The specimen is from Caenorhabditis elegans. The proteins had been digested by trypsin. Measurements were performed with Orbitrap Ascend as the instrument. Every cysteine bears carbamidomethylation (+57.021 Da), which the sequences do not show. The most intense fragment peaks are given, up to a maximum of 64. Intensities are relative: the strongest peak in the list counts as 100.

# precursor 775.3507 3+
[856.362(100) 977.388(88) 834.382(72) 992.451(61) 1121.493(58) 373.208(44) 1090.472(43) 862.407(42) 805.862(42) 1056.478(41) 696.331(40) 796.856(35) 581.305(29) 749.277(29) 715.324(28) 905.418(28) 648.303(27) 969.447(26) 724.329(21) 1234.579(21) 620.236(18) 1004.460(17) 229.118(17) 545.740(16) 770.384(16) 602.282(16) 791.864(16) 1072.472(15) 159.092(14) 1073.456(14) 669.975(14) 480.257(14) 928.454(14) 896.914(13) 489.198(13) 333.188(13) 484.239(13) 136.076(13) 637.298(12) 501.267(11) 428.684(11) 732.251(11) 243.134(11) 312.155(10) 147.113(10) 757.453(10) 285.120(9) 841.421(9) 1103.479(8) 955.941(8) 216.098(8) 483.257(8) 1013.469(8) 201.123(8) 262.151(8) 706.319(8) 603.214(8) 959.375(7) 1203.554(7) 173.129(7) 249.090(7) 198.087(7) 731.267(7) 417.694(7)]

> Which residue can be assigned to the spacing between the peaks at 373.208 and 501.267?
That is a gap of 128.059, so it matches glutamine (Q) (residue mass 128.059).

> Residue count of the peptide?
The peptide is 20 residues long.

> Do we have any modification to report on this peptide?
Yes. Mods: oxidation on M2 and oxidation on M16.

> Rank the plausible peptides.
- TM(ox)ADNAELDIIESAWM(ox)QPEK 99%

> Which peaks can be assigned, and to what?
147.113 -> y1+, 373.208 -> y3+, 501.267 -> y4+, 648.303 -> y5+, 834.382 -> y6+, 417.694 -> y6++, 905.418 -> y7+, 992.451 -> y8+, 1121.493 -> y9+, 1234.579 -> y10+, 249.090 -> b2+, 620.236 -> b6+, 749.277 -> b7+, 977.388 -> b9+, 1090.472 -> b10+, 1203.554 -> b11+, 483.257 -> y4-H2O+, 484.239 -> y4-NH3+, 770.384 -> y6-CH4SO+, 841.421 -> y7-CH4SO+, 928.454 -> y8-CH4SO+, 1103.479 -> y9-H2O+, 603.214 -> b6-NH3+, 731.267 -> b7-H2O+, 732.251 -> b7-NH3+, 959.375 -> b9-H2O+, 1072.472 -> b10-H2O+, 1073.456 -> b10-NH3+, 201.123 -> int(LD-CO), 229.118 -> int(LD), 243.134 -> int(EL), 159.092 -> immonium W